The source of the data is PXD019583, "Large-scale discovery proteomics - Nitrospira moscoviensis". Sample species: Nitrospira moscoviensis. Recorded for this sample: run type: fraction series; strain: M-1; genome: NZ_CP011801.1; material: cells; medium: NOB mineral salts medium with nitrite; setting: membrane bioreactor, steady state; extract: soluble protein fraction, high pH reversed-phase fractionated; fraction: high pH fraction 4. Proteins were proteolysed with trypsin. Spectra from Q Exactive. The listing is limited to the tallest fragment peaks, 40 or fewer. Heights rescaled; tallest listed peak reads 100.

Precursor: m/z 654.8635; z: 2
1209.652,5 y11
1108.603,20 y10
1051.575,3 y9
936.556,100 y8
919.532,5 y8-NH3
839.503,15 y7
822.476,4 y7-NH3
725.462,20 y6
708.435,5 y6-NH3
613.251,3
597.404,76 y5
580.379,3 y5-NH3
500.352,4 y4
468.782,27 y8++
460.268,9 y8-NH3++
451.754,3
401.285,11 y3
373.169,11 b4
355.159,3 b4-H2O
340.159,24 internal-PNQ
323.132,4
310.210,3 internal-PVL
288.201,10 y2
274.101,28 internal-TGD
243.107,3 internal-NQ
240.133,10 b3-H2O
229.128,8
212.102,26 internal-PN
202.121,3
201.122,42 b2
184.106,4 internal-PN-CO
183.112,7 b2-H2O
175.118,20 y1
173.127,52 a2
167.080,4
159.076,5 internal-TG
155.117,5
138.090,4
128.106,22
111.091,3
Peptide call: VTGDPNQPVLLR
Chance of being right: 99%
Modified residues: none
Formula: C57H97N17O18
Monoisotopic mass: 1307.7197 Da
Mass error: -5.6 ppm
Intensity explained: 91%
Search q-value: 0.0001
Organism: Nitrospira moscoviensis
Stretches of unproven order: none